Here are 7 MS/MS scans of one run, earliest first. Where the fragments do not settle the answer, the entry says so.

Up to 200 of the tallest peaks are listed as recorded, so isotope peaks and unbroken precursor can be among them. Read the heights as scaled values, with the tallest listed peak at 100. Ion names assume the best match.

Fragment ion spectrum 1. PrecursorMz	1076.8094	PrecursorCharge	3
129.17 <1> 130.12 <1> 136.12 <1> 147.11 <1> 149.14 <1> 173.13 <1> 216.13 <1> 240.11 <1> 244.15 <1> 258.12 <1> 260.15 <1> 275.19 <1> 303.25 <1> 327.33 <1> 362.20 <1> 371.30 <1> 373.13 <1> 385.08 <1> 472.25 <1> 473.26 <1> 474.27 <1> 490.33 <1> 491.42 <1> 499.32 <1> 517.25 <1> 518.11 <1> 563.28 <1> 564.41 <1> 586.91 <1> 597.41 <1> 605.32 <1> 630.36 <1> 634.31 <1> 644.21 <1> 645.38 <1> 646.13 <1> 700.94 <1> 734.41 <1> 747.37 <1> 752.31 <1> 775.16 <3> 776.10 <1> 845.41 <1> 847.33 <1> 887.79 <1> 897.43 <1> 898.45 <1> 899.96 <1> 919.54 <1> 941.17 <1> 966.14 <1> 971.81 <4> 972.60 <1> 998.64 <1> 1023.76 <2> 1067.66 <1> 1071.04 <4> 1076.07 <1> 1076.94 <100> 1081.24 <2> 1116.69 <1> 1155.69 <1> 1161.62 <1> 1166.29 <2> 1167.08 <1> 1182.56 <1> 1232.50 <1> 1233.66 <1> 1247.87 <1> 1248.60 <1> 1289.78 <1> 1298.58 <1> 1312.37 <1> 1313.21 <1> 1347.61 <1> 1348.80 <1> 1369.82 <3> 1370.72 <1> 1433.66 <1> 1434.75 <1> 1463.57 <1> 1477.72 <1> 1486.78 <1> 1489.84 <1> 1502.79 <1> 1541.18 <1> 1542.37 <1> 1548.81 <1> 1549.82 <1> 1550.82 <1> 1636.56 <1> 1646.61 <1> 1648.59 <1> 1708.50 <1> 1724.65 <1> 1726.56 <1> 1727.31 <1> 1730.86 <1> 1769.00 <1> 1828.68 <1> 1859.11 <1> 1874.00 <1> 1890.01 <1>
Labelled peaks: y1 = 147.11, y2 = 275.19, y3 = 362.20, y4 = 490.33, y5 = 605.32, y5(2+) = 303.25, y6 = 734.41, y7 = 897.43, y9 = 1067.66, y10 = 1182.56, y16(2+) = 941.17, y22(3+) = 847.33, y24(3+) = 899.96, y26(3+) = 971.81, b12 = 1232.50, b13 = 1347.61, b16(2+) = 845.41, b19(2+) = 1023.76, b20(2+) = 1081.24, b22(2+) = 1166.29, b23(2+) = 1247.87, b25(2+) = 1369.82, b27(2+) = 1477.72, y1-H2O = 129.17, y2-NH3 = 258.12, y4-H2O = 472.25, y4-NH3 = 473.26, a2 = 173.13, prec-H2O(3+) = 1071.04, imm Y = 136.12, y4-NH3 iso1 = 474.27, y4 iso1 = 491.42, y7 iso1 = 898.45, b13 iso1 = 1348.80
Call: SLDSEGTRAGEEDRGQ(+0.98)LEDDAVYEDQSQK - 50%; SLDSEGTRAGEEDRGQLEDDAVYEDQSQK isolated at M+1 - 35%
From protein: LIM domain only 7 (Lmo7, A0AAQ4VMW3); Neutral mass: 3227.406 Da

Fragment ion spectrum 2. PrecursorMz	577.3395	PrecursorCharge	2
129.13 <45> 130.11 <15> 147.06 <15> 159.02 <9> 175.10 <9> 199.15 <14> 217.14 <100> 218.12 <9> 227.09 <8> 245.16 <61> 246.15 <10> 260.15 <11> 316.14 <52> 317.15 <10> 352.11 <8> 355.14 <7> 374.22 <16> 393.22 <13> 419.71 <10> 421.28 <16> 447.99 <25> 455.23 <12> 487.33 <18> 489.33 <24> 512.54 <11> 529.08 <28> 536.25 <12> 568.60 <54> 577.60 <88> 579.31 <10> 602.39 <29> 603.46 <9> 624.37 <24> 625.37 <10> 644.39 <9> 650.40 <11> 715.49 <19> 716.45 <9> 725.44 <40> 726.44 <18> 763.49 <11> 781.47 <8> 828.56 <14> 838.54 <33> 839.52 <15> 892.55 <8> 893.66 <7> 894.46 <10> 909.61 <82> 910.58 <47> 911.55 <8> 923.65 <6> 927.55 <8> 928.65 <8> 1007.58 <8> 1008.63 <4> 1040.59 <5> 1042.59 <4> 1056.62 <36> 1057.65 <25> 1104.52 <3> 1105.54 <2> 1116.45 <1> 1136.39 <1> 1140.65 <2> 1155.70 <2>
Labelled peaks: y1 = 147.06, y2 = 260.15, y3 = 374.22, y4 = 487.33, y5 = 624.37, y6 = 725.44, y7 = 838.54, y7(2+) = 419.71, y8 = 909.61, y8(2+) = 455.23, y9 = 1056.62, y9(2+) = 529.08, b2 = 245.16, b3 = 316.14, b8 = 894.46, b8(2+) = 447.99, b9 = 1007.58, y1-H2O = 129.13, y8-NH3 = 892.55, b2-H2O = 227.09, a2 = 217.14, prec-H2O(2+) = 568.60, y5 iso1 = 625.37, y6 iso1 = 726.44, y7 iso1 = 839.52, y8 iso1 = 910.58, b9 iso1 = 1008.63, y9 iso1 = 1057.65
Call: PFALTHLNLK - 99%
Modified residues: none; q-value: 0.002; From protein: Protein scribble homolog (Scrib, Q80U72); Neutral mass: 1152.664 Da

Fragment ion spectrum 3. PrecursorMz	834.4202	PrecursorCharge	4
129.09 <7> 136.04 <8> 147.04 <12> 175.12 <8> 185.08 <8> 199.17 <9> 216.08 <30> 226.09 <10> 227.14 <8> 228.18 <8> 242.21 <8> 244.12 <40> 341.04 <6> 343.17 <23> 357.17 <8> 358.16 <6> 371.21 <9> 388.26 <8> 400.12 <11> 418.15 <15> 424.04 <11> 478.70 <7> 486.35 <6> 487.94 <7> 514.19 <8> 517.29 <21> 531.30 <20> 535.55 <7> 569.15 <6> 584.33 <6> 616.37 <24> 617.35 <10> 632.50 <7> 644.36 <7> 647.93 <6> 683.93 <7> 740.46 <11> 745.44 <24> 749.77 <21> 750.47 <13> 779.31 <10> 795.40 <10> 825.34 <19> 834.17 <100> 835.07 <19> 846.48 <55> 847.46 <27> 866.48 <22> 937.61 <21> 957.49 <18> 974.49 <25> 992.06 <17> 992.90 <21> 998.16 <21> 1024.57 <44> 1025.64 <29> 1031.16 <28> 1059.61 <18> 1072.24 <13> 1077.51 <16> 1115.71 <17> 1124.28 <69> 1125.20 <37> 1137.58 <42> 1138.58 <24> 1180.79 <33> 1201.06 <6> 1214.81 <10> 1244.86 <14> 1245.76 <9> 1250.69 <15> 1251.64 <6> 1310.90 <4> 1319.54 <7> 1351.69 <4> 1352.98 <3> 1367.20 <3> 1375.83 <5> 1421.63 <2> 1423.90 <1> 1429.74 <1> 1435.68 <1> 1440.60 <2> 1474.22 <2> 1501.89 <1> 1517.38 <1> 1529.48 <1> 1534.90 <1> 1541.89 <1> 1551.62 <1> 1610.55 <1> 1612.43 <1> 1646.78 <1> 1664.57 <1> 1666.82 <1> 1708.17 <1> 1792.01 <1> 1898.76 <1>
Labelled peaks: y1 = 147.04, y3 = 388.26, y4 = 517.29, y5 = 616.37, y6 = 745.44, y7 = 846.48, y8 = 974.49, y8(2+) = 487.94, y22(2+) = 1319.54, y23(2+) = 1375.83, y25(3+) = 998.16, y26(3+) = 1031.16, b2 = 244.12, b3 = 343.17, b5 = 584.33, b18(2+) = 1059.61, b19(2+) = 1124.28, b19(3+) = 749.77, b20(2+) = 1180.79, b21(2+) = 1244.86, y1-H2O = 129.09, y2-H2O = 242.21, y3-NH3 = 371.21, y22-NH3(2+) = 1310.90, b2-H2O = 226.09, a2 = 216.08, y16(2+) or y8-NH3 = 957.49, y5 iso1 = 617.35, y7 iso1 = 847.46
Call: NEVQLLEIEKSHIHSQCEELQTEVEQLK isolated at M+1 - 85%
Modified residues: none; From protein: MORC family CW-type zinc finger protein 3 (Morc3, F7BJB9); Neutral mass: 3333.652 Da (M+1 peak)

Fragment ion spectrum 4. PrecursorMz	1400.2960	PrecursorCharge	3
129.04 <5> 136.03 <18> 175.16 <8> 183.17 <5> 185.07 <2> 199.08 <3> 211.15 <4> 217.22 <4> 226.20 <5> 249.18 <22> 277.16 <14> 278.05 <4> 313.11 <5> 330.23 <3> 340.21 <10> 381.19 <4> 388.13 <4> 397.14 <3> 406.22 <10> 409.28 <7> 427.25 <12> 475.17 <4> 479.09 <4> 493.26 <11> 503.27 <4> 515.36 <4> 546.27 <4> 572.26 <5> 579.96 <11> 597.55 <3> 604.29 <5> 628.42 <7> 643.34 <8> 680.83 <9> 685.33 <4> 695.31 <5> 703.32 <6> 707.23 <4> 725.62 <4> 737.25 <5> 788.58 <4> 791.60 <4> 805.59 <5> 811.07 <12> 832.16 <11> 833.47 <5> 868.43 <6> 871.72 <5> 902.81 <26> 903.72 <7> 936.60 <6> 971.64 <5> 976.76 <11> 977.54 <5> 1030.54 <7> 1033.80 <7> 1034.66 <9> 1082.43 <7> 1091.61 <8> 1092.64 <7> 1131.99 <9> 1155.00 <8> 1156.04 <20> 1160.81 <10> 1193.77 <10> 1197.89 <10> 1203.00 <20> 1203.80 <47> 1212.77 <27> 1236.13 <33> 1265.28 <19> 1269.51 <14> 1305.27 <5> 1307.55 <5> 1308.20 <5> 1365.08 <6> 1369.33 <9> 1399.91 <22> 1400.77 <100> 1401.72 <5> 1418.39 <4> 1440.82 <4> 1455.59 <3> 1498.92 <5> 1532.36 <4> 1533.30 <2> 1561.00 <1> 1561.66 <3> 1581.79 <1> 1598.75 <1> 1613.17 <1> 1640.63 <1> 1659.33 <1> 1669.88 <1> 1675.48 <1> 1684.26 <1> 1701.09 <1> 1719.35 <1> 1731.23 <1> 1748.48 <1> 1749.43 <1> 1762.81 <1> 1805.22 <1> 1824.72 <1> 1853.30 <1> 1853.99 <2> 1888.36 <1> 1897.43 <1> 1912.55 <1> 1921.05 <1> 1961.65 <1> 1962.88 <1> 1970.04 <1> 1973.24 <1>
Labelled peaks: y1 = 175.16, y9(2+) = 579.96, y11(2+) = 680.83, y13(2+) = 811.07, y14(2+) = 868.43, y16(2+) = 976.76, y18(2+) = 1091.61, y19(2+) = 1156.04, y20(2+) = 1212.77, y21(2+) = 1269.51, y23(2+) = 1369.33, y28(2+) = 1640.63, y32(2+) = 1853.99, y32(3+) = 1236.13, y33(3+) = 1265.28, b2 = 277.16, b3 = 406.22, b4 = 493.26, b6 = 703.32, y12-H2O = 1455.59, y18-H2O(2+) = 1082.43, b4-H2O = 475.17, b5-H2O = 572.26, b6-H2O = 685.33, b9-H2O = 1030.54, a2 = 249.18, b15(2+) or b7 = 832.16, y20-H2O(2+) or y31(3+) = 1203.80, imm Y = 136.03
Call: YIESPLESESPN(+0.98)DSLILEDDSEDFISDNREENQNVR - 60%; YIESPLESESPNDSLILEDDSEDFISDNREENQNVR isolated at M+1 - 10%
Deamidation and a 13C precursor both add about 1 Da.
Neutral mass: 4197.866 Da

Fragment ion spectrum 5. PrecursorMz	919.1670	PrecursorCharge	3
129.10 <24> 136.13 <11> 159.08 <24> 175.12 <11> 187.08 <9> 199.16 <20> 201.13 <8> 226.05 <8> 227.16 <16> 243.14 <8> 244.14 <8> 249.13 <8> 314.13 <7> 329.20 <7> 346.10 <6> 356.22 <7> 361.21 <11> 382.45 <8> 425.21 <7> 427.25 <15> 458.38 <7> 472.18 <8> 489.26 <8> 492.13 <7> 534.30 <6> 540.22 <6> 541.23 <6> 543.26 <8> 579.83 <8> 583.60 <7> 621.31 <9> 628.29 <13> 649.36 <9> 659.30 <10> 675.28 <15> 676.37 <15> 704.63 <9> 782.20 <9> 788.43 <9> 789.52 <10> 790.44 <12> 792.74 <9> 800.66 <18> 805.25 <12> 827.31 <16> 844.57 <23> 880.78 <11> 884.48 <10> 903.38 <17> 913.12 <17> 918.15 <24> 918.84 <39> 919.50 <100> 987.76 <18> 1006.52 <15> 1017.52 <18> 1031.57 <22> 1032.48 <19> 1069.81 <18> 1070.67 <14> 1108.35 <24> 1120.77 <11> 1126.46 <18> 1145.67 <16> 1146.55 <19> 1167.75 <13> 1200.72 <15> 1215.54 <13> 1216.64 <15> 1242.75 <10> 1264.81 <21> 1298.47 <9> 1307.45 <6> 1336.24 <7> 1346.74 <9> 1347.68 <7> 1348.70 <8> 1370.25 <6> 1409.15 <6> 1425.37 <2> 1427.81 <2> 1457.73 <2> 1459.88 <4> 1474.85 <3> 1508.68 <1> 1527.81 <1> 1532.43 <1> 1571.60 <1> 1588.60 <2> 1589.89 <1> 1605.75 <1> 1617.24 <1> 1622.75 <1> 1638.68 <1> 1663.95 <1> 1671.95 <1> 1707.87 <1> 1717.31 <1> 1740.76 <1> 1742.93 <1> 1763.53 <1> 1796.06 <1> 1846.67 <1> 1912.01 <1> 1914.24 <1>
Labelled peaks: y1 = 175.12, y5 = 659.30, y6 = 790.44, y8 = 1017.52, y9 = 1146.55, y11 = 1346.74, y12 = 1459.88, y18(2+) = 1108.35, y20(3+) = 800.66, y21(2+) = 1264.81, b2 = 227.16, b3 = 356.22, b4 = 427.25, b5 = 540.22, b10 = 1167.75, b14(2+) = 805.25, a2 = 199.16, prec-H2O(3+) = 913.12, y11 iso1 = 1347.68
Call: ILEALEIEKQKIAEEVQMLQENR isolated at M+1 - 98%
Modified residues: none; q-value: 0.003; From protein: Kinesin-like protein KIF14 (Kif14, L0N7N1); Neutral mass: 2754.479 Da (M+1 peak)

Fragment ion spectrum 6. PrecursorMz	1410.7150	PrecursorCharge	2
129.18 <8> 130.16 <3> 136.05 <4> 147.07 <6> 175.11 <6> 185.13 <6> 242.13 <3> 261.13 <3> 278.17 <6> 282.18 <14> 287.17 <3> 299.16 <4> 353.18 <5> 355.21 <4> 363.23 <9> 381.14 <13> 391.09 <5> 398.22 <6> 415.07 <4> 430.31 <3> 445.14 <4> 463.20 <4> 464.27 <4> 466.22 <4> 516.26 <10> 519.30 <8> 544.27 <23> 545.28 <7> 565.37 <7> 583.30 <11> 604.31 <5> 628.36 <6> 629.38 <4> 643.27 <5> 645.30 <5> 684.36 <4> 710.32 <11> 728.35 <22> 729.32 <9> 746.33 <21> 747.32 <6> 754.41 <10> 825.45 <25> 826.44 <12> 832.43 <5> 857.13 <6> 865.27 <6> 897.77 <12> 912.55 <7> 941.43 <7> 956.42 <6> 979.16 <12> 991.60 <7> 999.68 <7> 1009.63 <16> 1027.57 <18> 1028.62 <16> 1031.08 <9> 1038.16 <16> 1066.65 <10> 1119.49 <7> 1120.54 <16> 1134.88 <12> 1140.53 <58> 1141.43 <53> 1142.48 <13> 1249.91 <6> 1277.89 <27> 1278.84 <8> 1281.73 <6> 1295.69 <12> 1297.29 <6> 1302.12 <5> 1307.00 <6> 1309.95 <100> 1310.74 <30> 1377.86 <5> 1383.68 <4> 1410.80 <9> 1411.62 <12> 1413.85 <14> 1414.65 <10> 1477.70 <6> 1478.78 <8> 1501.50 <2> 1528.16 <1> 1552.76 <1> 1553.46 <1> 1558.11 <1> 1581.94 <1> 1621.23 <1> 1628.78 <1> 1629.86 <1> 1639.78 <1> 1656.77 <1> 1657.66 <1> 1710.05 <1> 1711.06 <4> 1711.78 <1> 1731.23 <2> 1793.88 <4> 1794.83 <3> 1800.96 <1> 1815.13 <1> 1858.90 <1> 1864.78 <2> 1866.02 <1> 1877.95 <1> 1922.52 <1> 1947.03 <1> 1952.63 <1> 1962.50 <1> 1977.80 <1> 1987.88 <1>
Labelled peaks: y1 = 147.07, y5 = 519.30, y8 = 832.43, y10 = 1066.65, y12 = 1281.73, y18 = 1793.88, y18(2+) = 897.77, y19 = 1864.78, y21(2+) = 1038.16, y22(2+) = 1119.49, y26(2+) = 1309.95, b6 = 583.30, b7 = 746.33, b9 = 956.42, b10 = 1027.57, y1-H2O = 129.18, y4-NH3 = 445.14, b2-H2O = 185.13, b3-H2O = 282.18, b5-H2O = 466.22, b6-H2O = 565.37, b7-H2O = 728.35, b8-H2O = 825.45, b10-H2O = 1009.63, a2 = 175.11, a10 = 999.68, imm Y = 136.05, b7-H2O iso1 = 729.32, b7 iso1 = 747.32, b8-H2O iso1 = 826.44, y18 iso1 = 1794.83
Call: TTPPSVYPLAPGSAAQ(+0.98)TNSM(+15.99)VTLGCLVK - 80%; TTPPSVYPLAPGSAAQTN(+0.98)SM(+15.99)VTLGCLVK - 5%
The doubt is over which residue is modified.
Neutral mass: 2819.415 Da

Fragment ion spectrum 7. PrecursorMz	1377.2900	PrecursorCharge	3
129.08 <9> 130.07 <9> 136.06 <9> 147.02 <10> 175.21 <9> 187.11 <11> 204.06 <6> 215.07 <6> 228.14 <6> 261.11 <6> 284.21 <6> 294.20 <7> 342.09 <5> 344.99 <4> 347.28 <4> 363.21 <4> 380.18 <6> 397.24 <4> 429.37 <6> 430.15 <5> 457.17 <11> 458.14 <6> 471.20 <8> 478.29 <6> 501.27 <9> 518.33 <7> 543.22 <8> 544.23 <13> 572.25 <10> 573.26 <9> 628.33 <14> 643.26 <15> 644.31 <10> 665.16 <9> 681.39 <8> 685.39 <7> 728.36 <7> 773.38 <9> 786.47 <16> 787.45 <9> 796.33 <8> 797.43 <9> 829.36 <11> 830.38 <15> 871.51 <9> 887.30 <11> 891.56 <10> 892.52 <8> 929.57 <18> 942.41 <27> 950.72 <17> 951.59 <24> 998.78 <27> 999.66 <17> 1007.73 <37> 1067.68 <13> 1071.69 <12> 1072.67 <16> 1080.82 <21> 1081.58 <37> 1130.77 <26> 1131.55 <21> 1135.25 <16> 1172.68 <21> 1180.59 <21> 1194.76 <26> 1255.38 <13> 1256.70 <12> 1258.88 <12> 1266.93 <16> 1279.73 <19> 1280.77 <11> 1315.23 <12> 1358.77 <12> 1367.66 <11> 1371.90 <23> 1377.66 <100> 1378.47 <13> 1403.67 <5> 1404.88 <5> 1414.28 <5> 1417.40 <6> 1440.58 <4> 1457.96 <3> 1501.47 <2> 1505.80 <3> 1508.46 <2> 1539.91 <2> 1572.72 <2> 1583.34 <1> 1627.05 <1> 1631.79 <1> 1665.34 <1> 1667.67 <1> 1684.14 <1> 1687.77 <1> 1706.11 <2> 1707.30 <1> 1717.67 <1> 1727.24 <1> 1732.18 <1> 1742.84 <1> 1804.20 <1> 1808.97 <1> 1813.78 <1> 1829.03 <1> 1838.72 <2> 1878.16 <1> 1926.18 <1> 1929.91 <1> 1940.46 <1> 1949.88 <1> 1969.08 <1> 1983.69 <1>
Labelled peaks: y1 = 147.02, y2 = 294.20, y3 = 457.17, y4 = 572.25, y5 = 643.26, y7 = 829.36, y9 = 1071.69, y10 = 1172.68, y14 = 1572.72, y16 = 1742.84, b5 = 544.23, b6 = 681.39, b7 = 796.33, b11 = 1255.38, b11(2+) = 628.33, b12(2+) = 685.39, b14(2+) = 786.47, b17(2+) = 950.72, b18(2+) = 1007.73, b19(2+) = 1080.82, b20(2+) = 1130.77, b21(2+) = 1194.76, y1-H2O = 129.08, b3-NH3 = 284.21, b23(2+) or b35(3+) = 1279.73, imm Y = 136.06
Call: DQGSRHDSEQDNSDNNTIFVQGLGEN(+0.98)VTIESVADYFK - 30%; DQGSRHDSEQDN(+0.98)SDNNTIFVQGLGENVTIESVADYFK - 20%; DQGSRHDSEQDNSDN(+0.98)NTIFVQGLGENVTIESVADYFK - 15%; DQGSRHDSEQDNSDNN(+0.98)TIFVQGLGENVTIESVADYFK - 10%
The doubt is over which residue is modified.
Neutral mass: 4128.848 Da

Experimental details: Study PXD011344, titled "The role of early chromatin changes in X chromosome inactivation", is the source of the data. Material from Mus musculus was analysed. The study examines the order of chromatin and transcription changes during X chromosome loss of activity, induced by doxycycline-driven Xist expression in female mouse embryonic stem cells. To find HDAC3 interaction partners, anti-FLAG immunoprecipitations from endogenously 3xFLAG-tagged HDAC3 cells were compared with untagged parental cells by label-free mass spectrometry, in five replicates each. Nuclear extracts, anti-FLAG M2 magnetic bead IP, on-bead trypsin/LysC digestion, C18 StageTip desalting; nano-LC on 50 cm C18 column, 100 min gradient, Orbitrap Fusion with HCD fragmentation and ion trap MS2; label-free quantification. Conditions of this sample: strain: TX1072 female embryonic stem cell line or derived clone; material: embryonic stem cell nuclear extract; extract: anti-FLAG immunoprecipitation, on-bead digest. Proteins were subjected to digestion with trypsin. These are HCD spectra acquired on Orbitrap Fusion. Fragment masses are of low resolution, good to about 0.5 m/z.